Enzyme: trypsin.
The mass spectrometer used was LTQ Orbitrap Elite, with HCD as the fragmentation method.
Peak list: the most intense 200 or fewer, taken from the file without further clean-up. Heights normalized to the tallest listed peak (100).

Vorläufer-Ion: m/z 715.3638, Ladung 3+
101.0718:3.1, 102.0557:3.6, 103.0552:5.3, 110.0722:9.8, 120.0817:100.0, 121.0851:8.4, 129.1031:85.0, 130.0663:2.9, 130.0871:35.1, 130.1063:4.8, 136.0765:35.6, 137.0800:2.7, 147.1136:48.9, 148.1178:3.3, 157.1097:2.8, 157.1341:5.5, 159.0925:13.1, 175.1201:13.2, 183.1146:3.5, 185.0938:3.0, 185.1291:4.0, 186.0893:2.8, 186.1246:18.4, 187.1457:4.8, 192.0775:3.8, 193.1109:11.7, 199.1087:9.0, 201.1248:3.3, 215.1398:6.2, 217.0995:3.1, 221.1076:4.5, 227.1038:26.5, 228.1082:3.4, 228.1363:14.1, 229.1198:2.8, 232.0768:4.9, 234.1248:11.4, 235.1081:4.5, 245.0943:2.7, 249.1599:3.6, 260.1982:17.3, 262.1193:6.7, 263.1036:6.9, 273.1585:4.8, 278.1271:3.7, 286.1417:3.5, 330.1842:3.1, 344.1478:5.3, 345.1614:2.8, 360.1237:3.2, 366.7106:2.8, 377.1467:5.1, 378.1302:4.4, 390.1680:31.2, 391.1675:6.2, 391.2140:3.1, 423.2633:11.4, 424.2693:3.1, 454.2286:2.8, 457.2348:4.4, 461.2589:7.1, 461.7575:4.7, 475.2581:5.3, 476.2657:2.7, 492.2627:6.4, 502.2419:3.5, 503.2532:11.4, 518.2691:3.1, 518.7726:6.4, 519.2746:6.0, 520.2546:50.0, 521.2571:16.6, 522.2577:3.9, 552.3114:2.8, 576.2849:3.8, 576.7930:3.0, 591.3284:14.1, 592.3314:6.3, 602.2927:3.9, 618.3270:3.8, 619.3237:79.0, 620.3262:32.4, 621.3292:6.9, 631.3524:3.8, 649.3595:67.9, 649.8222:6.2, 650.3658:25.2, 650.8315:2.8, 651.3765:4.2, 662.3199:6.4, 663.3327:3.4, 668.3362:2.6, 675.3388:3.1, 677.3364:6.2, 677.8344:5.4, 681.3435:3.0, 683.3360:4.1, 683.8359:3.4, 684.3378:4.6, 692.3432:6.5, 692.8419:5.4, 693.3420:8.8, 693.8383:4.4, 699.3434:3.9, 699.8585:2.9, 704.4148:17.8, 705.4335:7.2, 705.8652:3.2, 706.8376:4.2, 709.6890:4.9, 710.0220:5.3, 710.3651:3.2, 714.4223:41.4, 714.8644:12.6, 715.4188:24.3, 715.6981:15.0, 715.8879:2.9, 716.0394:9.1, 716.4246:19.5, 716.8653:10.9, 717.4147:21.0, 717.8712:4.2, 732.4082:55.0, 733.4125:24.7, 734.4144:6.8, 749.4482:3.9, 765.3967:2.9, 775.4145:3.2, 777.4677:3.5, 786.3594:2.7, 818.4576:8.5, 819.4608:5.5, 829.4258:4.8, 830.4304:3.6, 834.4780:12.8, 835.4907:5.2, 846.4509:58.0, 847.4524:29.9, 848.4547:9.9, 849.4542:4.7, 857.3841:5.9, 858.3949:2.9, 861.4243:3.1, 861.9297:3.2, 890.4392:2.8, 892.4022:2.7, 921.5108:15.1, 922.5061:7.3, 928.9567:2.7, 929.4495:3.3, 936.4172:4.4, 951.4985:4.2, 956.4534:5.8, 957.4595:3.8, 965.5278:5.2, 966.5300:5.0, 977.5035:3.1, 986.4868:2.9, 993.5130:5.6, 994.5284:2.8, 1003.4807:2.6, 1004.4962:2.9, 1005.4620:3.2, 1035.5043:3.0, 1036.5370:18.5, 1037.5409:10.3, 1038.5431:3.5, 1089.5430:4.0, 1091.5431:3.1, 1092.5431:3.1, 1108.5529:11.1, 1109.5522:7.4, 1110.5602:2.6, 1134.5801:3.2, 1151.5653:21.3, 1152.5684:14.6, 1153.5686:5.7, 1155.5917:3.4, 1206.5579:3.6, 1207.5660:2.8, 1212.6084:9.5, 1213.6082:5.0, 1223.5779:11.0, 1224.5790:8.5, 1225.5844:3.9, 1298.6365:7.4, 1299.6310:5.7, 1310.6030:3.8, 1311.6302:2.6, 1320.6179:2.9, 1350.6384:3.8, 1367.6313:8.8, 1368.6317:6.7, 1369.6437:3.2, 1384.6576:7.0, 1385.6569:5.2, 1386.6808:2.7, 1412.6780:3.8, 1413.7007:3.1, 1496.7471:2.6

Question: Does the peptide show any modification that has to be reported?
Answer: No modifications to list.

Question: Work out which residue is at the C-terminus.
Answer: The residue is lysine (K).

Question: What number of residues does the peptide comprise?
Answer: A total of 18 residues.

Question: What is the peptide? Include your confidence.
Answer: RFSEVLNFDDSGKPEYLK
Certainty: 99%

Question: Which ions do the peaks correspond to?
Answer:
- immonium F, 120.0817
- y1-H2O, 129.1031
- b5, 619.3237
- y5, 649.3595
- b7, 846.4509
- b6, 732.4082
- b4, 520.2546
- y1, 147.1136
- immonium Y, 136.0765
- y1-NH3, 130.0871
- b5 M+1, 620.3262
- internal PEY, 390.1680
- b7 M+1, 847.4524
- internal PE, 227.1038
- y5 M+1, 650.3658
- b6 M+1, 733.4125
- y10, 1151.5653
- y9, 1036.5370
- internal GK, 186.1246
- a6, 704.4148
- y2, 260.1982
- b4 M+1, 521.2571
- y8, 921.5108
- y10 M+1, 1152.5684
- a5, 591.3284
- internal LN, 228.1363
- y7, 834.4780
- y3, 423.2633
- internal PEYL, 503.2532
- internal NF-CO, 234.1248
- b9, 1108.5529
- b10, 1223.5779
- y9 M+1, 1037.5409
- b7 M+2, 848.4547
- internal PE-CO, 199.1087
- b12, 1367.6313
- b10 M+1, 1224.5790
- a7, 818.4576
- immonium F M+1, 121.0851
- b9 M+1, 1109.5522
- y11, 1298.6365
- y8 M+1, 922.5061
- y8(2+), 461.2589
- b5 M+2, 621.3292
- internal FD, 263.1036
- b6 M+2, 734.4144
- b12 M+1, 1368.6317
- internal NF, 262.1193
- a4, 492.2627
- y9(2+), 518.7726
- a5 M+1, 592.3314
- y11(2+), 649.8222
- internal PEY M+1, 391.1675
- y9(2+) M+1, 519.2746
- y11 M+1, 1299.6310
- y10 M+2, 1153.5686
- b8, 993.5130
- a7 M+1, 819.4608
- precursor-NH3(3+) M+1, 710.0220
- a8, 965.5278
- internal NFD, 377.1467
- a8 M+1, 966.5300
- precursor-NH3(3+), 709.6890
- b7-NH3, 829.4258
- internal SGK, 273.1585
- y1-H2O M+1, 130.1063
- y8(2+) M+1, 461.7575
- b7 M+3, 849.4542
- internal FS, 235.1081
- internal FDD, 378.1302
- y12(2+), 706.8376
- b4 M+2, 522.2577
- b10 M+2, 1225.5844
- b5-NH3, 602.2927
- b11, 1310.6030
- y5-H2O, 631.3524
- y10(2+), 576.2849
- y12, 1412.6780
- immonium E, 102.0557
- b7-NH3 M+1, 830.4304
- b10-NH3, 1206.5579
- b4-H2O, 502.2419
- y9 M+2, 1038.5431
- internal PE M+1, 228.1082
- y17(3+), 663.3327
- internal EV-CO, 201.1248
- y1 M+1, 148.1178
- b12 M+2, 1369.6437
- internal FS-H2O, 217.0995
- b3, 391.2140
- y3 M+1, 424.2693
- internal EV, 229.1198
- y4, 552.3114
- b6(2+), 366.7106
- b10-NH3 M+1, 1207.5660
- immonium Y M+1, 137.0800
- b9 M+2, 1110.5602